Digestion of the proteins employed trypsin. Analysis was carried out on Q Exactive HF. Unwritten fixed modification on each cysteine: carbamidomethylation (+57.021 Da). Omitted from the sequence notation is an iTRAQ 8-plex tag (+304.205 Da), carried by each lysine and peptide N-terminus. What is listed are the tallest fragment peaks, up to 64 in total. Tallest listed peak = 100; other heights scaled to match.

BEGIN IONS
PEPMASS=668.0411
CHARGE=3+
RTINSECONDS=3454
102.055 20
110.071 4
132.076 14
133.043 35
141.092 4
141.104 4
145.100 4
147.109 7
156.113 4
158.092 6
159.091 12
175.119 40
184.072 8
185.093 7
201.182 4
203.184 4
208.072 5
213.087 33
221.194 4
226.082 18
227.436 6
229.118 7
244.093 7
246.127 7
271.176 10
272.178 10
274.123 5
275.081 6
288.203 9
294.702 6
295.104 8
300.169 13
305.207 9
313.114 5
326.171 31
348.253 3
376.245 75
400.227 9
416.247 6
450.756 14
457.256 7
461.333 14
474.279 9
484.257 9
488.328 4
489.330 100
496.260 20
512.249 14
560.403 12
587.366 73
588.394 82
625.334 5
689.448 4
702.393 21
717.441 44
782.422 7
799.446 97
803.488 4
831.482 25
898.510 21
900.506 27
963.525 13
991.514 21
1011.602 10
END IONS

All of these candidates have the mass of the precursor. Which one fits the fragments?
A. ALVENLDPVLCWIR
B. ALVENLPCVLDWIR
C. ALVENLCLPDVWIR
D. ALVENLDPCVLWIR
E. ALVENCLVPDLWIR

E, i.e. ALVENCLVPDLWIR. Looking at matched b and y ions, we get 8 for A, 9 for B, 9 for C, 9 for D and 15 for E.

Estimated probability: 0.99
Fragment matches: {"489.330": "b2", "799.446": "y6", "588.394": "b3", "376.245": "b1", "587.366": "y4", "717.441": "b4", "175.119": "y1", "133.043": "immonium C(cam)", "213.087": "internal-PD", "326.171": "internal-PDL", "831.482": "b5", "898.510": "y7", "702.393": "y5", "991.514": "b6", "102.055": "immonium E", "226.082": "internal-EN-H2O", "512.249": "internal-PDLW", "461.333": "a2", "963.525": "a6", "300.169": "internal-LW", "159.091": "immonium W", "560.403": "a3", "271.176": "y2-NH3", "1011.602": "y8", "474.279": "y3", "400.227": "y6^2+", "288.203": "y2", "185.093": "internal-PD-CO", "782.422": "y6-NH3", "457.256": "y3-NH3", "246.127": "internal-CL-CO", "244.093": "internal-EN", "229.118": "internal-VE", "158.092": "y1-NH3", "275.081": "internal-NC", "625.334": "internal-PDLWI", "274.123": "internal-CL", "689.448": "a4", "803.488": "a5", "348.253": "a1"}